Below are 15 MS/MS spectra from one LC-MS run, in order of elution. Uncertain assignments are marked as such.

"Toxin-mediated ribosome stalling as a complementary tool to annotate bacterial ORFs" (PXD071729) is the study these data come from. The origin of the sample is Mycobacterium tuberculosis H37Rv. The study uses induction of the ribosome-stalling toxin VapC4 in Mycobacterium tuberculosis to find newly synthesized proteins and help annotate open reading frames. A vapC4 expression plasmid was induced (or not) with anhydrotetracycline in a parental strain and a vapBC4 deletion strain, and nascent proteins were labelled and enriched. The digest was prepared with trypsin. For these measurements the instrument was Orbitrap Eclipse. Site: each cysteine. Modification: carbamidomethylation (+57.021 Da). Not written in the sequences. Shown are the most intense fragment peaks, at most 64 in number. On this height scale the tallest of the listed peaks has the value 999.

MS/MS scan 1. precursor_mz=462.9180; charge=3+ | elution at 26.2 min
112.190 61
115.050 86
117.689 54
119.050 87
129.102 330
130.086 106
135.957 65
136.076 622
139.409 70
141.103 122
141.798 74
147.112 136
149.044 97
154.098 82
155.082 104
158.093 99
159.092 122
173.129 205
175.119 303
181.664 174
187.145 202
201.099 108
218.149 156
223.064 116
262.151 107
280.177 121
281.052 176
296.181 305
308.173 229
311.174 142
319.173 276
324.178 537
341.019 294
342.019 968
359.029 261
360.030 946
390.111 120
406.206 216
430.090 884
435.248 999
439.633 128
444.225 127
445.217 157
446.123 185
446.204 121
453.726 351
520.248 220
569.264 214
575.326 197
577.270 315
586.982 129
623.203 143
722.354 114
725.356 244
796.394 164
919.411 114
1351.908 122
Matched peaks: none made
Peptide call: unassigned

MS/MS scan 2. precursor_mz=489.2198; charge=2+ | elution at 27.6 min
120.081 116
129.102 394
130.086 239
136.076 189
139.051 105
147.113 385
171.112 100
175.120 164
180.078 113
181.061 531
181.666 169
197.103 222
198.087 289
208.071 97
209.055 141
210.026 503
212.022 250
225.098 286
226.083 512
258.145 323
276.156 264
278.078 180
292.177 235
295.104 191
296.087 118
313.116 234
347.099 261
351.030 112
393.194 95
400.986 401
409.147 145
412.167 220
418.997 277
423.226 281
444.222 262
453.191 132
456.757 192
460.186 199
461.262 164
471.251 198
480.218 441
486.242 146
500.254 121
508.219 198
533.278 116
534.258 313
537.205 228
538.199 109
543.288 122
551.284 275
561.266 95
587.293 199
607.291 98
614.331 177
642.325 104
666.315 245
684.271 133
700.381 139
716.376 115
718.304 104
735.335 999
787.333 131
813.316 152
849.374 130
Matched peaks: none made
Peptide call: not identified

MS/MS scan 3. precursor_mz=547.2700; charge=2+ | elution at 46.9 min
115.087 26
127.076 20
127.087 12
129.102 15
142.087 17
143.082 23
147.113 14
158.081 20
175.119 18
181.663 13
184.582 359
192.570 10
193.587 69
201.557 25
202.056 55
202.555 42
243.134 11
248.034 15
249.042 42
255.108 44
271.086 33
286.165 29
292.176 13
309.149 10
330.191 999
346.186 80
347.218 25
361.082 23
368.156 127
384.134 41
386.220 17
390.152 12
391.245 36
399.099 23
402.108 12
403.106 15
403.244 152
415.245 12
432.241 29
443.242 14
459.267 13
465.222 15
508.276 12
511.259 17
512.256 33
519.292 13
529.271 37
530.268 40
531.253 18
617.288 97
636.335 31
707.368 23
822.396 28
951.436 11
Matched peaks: none made
Peptide call: unidentified
Seems to contain ions of: AAEDAGADFVK, 2+, precursor 547.26. Ions: b2 143.082; y1 147.113; y4 508.276; y6 636.335; y7 707.368; y8 822.396; y9 951.436

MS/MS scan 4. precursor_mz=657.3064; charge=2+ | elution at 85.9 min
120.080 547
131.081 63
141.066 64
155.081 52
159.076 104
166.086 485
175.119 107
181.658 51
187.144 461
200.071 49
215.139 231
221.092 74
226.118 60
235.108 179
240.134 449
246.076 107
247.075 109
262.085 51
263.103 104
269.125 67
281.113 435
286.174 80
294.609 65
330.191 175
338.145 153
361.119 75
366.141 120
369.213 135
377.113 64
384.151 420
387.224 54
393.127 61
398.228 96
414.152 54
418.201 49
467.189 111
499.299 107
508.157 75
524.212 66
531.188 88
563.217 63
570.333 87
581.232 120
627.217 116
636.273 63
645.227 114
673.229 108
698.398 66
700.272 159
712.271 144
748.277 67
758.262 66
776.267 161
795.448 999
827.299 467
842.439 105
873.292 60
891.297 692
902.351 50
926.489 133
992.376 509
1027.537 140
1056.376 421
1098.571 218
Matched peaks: none made
Peptide call: none found
Seems to contain ions of: TIATMPQAPAGVR, 2+, precursor 656.86. Ions: y1 175.119; b2 215.139; b3 286.174; b4 387.224; y5 499.299; y6 570.333; y7 698.398; y8 795.448; y9 926.489; y10 1027.537; y11 1098.571

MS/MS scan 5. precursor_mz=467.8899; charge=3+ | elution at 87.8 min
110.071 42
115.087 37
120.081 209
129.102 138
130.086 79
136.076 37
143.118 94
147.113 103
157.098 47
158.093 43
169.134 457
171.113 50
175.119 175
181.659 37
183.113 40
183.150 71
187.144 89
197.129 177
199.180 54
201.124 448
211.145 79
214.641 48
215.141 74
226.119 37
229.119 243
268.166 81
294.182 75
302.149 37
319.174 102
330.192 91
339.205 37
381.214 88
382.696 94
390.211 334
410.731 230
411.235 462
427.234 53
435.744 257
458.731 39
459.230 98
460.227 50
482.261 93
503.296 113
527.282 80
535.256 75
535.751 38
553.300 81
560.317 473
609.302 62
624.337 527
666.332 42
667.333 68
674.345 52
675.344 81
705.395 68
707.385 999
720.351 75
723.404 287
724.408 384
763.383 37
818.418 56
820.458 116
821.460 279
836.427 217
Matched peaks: none made
Peptide call: none found
Seems to contain ions of: IPVAATSFK, 2+, precursor 467.27. Ions: y1 147.113; b2 211.145; y2 294.182; y3 381.214; y4 482.261; y5 553.300; y6 624.337; y7 723.404; y8 820.458

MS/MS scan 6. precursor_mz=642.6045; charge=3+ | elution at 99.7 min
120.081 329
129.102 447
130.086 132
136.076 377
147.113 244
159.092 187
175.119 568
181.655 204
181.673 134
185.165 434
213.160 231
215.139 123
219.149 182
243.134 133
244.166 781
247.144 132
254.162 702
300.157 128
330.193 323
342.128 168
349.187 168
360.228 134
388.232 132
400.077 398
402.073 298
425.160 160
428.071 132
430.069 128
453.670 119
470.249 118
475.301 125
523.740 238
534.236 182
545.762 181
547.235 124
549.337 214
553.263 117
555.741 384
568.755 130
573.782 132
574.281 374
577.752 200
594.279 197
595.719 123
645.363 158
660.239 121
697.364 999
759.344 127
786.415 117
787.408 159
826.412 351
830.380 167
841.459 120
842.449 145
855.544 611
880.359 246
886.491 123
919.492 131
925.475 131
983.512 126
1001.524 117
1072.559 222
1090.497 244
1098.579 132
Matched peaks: none made
Peptide call: no reliable match

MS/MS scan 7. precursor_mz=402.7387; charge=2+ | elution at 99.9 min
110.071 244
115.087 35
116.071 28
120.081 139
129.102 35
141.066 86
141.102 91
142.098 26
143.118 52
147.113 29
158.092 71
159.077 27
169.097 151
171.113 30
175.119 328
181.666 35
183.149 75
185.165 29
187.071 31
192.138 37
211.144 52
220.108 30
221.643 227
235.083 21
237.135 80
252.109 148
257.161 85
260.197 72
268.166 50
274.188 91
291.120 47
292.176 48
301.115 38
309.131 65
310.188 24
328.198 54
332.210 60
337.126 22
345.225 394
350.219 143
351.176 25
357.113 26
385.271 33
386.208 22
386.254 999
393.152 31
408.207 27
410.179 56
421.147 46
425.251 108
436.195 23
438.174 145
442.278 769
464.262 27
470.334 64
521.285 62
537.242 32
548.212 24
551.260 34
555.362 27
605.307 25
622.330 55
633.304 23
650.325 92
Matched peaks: none made
Peptide call: unidentified
Seems to contain ions of: LVHNGELPAVR, 3+, precursor 402.23. Ions: y1 175.119; y2 274.188; y3 345.225; b3 350.219; y4 442.278; b4 464.262; b5 521.285; y5 555.362; b6 650.325

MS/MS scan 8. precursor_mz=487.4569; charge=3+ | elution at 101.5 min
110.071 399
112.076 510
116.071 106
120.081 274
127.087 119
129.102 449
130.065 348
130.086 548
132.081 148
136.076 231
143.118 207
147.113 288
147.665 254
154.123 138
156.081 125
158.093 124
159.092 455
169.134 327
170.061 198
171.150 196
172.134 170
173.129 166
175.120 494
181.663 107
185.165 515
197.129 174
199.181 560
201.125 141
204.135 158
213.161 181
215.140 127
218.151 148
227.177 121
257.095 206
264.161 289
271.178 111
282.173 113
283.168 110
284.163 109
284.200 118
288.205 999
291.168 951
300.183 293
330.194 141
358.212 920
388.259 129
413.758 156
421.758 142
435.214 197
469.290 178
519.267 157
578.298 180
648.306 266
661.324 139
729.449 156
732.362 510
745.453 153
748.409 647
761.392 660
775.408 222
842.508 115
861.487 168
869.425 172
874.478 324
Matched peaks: none made
Peptide call: unassigned

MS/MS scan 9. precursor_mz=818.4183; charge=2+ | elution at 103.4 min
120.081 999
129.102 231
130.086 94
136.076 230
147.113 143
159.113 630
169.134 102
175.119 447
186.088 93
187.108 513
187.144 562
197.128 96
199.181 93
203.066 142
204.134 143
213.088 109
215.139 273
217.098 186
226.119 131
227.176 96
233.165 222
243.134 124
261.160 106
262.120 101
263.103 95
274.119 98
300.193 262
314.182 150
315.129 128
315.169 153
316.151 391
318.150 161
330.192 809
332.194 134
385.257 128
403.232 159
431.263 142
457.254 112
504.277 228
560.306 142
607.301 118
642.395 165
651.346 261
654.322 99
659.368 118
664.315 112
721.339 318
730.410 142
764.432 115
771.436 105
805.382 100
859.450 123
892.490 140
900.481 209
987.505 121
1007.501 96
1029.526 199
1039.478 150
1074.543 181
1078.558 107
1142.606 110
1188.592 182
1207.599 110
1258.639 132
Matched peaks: none made
Peptide call: not identified
Seems to contain ions of: TIYDLEEEGVTPLR, 2+, precursor 817.92. Ions: y1 175.119; b2 215.139; y3 385.257; y6 642.395; y7 771.436; y8 900.481; y9 1029.526; y10 1142.606

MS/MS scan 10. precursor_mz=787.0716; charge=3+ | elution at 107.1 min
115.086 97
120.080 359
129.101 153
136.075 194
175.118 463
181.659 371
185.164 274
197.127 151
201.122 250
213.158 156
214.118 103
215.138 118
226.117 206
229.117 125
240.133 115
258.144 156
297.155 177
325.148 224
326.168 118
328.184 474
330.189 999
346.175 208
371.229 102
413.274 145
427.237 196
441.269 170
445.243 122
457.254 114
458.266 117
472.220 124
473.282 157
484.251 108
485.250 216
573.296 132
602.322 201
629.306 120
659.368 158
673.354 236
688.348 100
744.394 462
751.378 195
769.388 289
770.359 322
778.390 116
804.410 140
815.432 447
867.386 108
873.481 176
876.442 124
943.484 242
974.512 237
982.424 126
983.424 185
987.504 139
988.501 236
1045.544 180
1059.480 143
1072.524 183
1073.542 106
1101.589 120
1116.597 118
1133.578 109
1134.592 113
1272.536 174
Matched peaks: none made
Peptide call: none found

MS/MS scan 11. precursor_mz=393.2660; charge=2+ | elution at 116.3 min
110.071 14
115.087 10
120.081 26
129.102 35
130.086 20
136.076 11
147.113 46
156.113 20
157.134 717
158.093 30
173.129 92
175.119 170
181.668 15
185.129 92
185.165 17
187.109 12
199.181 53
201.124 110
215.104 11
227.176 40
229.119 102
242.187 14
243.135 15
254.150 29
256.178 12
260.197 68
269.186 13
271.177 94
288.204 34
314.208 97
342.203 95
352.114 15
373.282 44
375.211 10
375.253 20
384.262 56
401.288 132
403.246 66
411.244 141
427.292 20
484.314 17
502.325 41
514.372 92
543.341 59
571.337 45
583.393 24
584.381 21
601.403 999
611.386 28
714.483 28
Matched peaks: none made
Peptide call: unidentified

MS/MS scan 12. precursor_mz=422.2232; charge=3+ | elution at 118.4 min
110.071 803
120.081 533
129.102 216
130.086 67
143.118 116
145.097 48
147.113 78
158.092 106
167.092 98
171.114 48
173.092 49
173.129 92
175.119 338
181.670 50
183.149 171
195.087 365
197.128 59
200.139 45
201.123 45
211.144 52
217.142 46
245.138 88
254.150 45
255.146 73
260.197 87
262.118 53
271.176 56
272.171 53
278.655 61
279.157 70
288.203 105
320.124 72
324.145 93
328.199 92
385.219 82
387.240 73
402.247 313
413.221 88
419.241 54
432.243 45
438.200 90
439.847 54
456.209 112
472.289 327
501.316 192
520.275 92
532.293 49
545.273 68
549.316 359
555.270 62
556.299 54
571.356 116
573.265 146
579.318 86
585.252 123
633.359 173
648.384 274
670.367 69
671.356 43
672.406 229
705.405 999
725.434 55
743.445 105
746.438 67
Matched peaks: y1 147.113; y2 260.197; y4 432.243; y5 579.318; b2 173.092; b5 573.265; y1-H2O 129.102; y1-NH3 130.086; a2 145.097; imm(F) 120.081
Peptide call: ATRDEIFGDLK (85%)
Modified residues: none
Order taken from the database: A1-T2, R3-E5, G8-D9
Likely also present: HGFGVGLR, 2+, precursor 421.74. Ions: y1 175.119; b2 195.087; y2 288.203; y5 501.316; b6 555.270; y6 648.384; y7 705.405

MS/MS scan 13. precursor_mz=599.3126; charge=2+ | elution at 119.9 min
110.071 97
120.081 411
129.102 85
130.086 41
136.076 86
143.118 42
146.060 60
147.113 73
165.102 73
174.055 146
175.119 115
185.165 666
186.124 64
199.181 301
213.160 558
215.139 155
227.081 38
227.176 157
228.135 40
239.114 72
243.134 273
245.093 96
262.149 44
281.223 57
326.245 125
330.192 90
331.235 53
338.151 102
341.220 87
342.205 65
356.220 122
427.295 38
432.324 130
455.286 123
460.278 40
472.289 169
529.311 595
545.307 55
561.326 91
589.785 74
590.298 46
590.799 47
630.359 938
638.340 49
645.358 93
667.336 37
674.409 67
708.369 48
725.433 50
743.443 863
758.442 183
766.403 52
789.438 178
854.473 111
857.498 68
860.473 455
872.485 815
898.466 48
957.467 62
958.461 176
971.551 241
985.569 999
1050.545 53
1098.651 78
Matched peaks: none made
Peptide call: not identified

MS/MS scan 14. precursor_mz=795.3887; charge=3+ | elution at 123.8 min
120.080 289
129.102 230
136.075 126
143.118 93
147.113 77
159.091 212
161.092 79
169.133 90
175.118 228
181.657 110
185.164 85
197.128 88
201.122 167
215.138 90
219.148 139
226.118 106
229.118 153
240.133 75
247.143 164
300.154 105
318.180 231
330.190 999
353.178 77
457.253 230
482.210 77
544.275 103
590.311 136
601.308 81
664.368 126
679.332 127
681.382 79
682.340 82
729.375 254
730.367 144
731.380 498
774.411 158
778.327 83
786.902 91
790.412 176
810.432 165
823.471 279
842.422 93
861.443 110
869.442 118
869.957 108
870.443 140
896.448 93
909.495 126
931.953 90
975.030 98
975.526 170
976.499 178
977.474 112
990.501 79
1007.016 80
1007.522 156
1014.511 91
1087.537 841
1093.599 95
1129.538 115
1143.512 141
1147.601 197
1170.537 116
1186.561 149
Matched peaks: y1 147.113; y5 681.382; y6 810.432; y7 909.495; y14²⁺ 869.442; y16²⁺ 977.474; y1-H2O 129.102; y5-NH3 664.368; a2 161.092; imm(Y) 136.075
Peptide call: TSQNSELNNMQDLVEDYKKK (85%)
Modified residues: none
Order taken from the database: T1-N4, S5-E6, L7-L13, D16-K19

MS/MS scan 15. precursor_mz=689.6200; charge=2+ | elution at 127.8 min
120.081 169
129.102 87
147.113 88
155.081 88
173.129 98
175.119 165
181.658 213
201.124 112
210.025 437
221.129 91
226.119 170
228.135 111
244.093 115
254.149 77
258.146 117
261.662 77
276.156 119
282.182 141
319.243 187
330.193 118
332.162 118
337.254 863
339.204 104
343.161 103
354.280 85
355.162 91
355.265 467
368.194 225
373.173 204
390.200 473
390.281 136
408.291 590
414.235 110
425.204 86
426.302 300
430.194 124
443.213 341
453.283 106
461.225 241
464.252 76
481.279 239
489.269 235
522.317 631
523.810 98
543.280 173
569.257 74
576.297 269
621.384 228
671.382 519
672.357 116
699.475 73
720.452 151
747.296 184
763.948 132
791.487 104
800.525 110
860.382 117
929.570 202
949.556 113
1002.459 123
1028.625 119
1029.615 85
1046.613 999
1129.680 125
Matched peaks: none made
Peptide call: unidentified